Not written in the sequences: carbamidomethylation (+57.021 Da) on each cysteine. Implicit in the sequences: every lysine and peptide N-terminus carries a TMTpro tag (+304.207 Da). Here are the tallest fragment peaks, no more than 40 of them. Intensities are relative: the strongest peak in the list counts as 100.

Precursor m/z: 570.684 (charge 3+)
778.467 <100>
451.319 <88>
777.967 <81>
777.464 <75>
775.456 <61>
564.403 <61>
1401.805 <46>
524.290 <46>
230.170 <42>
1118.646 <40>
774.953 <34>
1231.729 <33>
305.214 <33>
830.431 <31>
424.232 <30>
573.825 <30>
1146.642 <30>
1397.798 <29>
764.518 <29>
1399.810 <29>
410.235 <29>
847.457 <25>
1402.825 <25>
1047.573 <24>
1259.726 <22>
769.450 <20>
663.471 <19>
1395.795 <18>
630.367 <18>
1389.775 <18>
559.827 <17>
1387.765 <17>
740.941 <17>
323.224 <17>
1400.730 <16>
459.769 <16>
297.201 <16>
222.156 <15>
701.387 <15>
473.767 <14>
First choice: REQEVTVLK
Chance of being right: 99%
Elemental formula: C63[13C]14H134N16[15N]4O22; Bonds covered: 5 of 8; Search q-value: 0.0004; Taxon: Homo sapiens; Precursor neutral mass: 1709.030 Da; Order not shown by the fragments: R1-E4
Peak annotations:
- 305.21: intact tag
- 424.23: b4++
- 451.32: y1
- 473.77: b5++
- 524.29: b6++
- 564.40: y2
- 573.83: b7++
- 630.37: b8++
- 663.47: y3
- 701.39: b3-NH3
- 764.52: y4
- 830.43: b4-NH3
- 847.46: b4
- 1047.57: b6
- 1118.65: a7
- 1146.64: b7
- 1231.73: y8-H2O
- 1259.73: b8

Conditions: Source organism: Homo sapiens. The digesting enzyme was trypsin. Setup: Orbitrap Exploris 480, HCD.